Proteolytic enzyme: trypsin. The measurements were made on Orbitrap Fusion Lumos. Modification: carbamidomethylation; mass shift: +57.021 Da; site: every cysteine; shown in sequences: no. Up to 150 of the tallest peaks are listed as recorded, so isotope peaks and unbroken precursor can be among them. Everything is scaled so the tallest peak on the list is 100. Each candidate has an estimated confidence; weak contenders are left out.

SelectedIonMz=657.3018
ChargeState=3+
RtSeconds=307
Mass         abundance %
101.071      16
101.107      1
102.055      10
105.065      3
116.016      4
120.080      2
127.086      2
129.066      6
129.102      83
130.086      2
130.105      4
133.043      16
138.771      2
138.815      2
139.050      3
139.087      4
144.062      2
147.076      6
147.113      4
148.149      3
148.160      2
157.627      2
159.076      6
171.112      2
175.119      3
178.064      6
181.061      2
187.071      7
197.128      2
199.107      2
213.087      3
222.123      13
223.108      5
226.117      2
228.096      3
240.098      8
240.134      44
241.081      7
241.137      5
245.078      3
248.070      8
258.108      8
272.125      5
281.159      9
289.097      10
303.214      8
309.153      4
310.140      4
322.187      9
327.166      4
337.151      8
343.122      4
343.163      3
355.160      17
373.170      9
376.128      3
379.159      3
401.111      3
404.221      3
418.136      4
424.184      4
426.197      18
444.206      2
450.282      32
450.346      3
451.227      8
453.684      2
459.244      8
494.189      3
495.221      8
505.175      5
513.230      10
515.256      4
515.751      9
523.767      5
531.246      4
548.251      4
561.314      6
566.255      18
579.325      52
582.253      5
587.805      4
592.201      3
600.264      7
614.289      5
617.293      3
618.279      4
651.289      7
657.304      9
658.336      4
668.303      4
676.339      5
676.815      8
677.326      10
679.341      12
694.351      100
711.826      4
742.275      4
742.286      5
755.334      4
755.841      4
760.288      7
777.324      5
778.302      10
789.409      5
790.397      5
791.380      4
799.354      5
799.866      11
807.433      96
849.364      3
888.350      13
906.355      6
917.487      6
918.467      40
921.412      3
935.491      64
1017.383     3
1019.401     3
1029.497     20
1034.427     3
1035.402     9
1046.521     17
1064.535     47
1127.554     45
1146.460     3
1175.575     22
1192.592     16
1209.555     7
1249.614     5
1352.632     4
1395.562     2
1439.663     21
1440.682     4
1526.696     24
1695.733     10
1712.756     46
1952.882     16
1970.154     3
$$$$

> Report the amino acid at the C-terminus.
Lysine, symbol K.

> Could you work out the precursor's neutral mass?
Computed: 1968.884 Da. Method: (m/z − 1.00728) × 3.

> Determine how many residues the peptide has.
Residues: 16.

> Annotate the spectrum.
101.071 [imm. Q] | 101.107 [imm. K] | 102.055 [a1] | 120.080 [imm. F] | 129.102 [y1-H2O] | 130.086 [y1-NH3] | 130.105 [y1-H2O isotope] | 133.043 [imm. C(cam)] | 147.113 [y1] | 159.076 [int(AS)] | 187.071 [int(DA)] | 240.098 [int(QE-H2O)] | 240.134 [b2-H2O] | 241.137 [b2-H2O isotope] | 245.078 [int(DE)] | 248.070 [int(SC)] | 258.108 [int(QE)] | 281.159 [y4-H2O^2+] | 289.097 [int(CQ)] | 303.214 [y2] | 355.160 [b3-H2O] | 373.170 [b3] | 376.128 [int(SCQ)] | 404.221 [y6^2+] | 418.136 [int(CQE)] | 426.197 [b4-H2O] | 444.206 [b4] | 450.282 [y3] | 453.684 [b8^2+] | 459.244 [y7-H2O^2+] | 513.230 [b5-H2O] | 523.767 [y8-H2O^2+] | 531.246 [b5] | 561.314 [y4-H2O] | 579.325 [y4] | 600.264 [b6-H2O] | 614.289 [y15^3+] | 618.279 [b6] | 651.289 [parent-H2O^3+] | 657.304 [parent^3+] | 668.303 [y10-NH3^2+] | 676.339 [y5-H2O] | 676.815 [y10^2+] | 677.326 [y5-NH3] | 694.351 [y5] | 711.826 [y11-NH3^2+] | 755.334 [y12-NH3^2+] | 755.841 [y12-NH3^2+ isotope] | 760.288 [b7-H2O] | 778.302 [b7] | 790.397 [y6-NH3] | 799.354 [y13^2+] | 807.433 [y6] | 888.350 [b8-H2O] | 906.355 [b8] | 917.487 [y7-H2O] | 918.467 [y7-NH3] | 935.491 [y7] | 1017.383 [b9-H2O] | 1035.402 [b9] | 1046.521 [y8-H2O] | 1064.535 [y8] | 1175.575 [y9-NH3] | 1192.592 [y9] | 1352.632 [y10] | 1439.663 [y11] | 1526.696 [y12] | 1695.733 [y14-NH3] | 1712.756 [y14]

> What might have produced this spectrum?
EKDASSCQEQLDEFRK, very high, 99%